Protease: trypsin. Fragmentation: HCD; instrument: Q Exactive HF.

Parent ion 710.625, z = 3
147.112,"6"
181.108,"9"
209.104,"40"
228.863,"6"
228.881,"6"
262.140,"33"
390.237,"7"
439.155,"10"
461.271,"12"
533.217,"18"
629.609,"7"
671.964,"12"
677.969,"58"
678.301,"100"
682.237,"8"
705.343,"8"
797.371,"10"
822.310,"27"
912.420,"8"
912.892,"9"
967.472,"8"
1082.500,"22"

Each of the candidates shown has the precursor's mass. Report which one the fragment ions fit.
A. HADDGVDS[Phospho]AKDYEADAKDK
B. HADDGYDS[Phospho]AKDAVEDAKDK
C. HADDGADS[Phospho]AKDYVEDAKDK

C fits best. The b and y ion matches total 6 for A, 7 for B and 10 for C.

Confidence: 99%
Fragment assignments:
147.112 y1+
181.108 a2+
209.104 b2+
262.140 y2+
390.237 y3+
439.155 b4+
461.271 y4+
533.217 b11-H3PO4++
677.969 parent-H3PO4+++
678.301 parent-H3PO4+++ M+1
682.237 b7+
705.343 y6+
797.371 y15-H3PO4++
822.310 b9-H3PO4+
967.472 y8+
1082.500 y9+